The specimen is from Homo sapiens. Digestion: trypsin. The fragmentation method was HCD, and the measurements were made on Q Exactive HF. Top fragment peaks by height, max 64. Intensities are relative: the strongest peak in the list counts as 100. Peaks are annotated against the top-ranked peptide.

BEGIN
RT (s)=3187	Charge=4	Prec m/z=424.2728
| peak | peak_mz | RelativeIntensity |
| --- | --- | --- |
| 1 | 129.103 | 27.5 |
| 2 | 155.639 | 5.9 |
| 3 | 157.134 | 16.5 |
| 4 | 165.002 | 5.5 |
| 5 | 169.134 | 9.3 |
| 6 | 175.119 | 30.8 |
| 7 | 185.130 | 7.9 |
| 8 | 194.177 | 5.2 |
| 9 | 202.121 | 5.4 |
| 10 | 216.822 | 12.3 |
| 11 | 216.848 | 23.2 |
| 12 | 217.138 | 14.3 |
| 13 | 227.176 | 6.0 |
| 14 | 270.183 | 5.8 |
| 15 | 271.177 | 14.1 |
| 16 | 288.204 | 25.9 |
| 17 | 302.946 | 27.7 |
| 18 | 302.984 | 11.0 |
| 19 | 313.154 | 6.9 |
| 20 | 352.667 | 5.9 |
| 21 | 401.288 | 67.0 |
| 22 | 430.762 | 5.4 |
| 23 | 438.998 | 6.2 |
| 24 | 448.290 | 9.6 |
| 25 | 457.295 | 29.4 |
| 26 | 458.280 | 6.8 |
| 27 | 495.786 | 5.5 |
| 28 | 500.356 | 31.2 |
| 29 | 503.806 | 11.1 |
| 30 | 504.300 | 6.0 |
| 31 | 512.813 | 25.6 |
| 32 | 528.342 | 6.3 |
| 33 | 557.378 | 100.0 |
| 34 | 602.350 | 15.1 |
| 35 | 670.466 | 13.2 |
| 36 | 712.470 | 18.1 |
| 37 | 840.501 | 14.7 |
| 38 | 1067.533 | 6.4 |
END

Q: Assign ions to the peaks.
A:
* 157.134 = a2
* 175.119 = y1
* 185.130 = b2
* 227.176 = int(IL)
* 270.183 = int(IGV)
* 271.177 = y2-17
* 288.204 = y2
* 313.154 = int(PSQ)
* 401.288 = y3
* 500.356 = y4
* 503.806 = b10-18^2
* 504.300 = b10-17^2
* 512.813 = b10^2
* 557.378 = y5
* 670.466 = y6
* 712.470 = b7

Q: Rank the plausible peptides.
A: LAKKGLTPSQIGVILR [0.99]

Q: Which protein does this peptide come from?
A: Small ribosomal subunit protein uS15 (RPS13, P62277), residues 40 to 55.

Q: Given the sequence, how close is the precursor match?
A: Calculated m/z: 424.2726; error: +0.4 ppm.

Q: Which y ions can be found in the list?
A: y1, y2, y3, y4, y5 and y6.

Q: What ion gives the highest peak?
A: Peak at m/z 557.378, assigned y5: the last 5 residues (GVILR), charge 1+.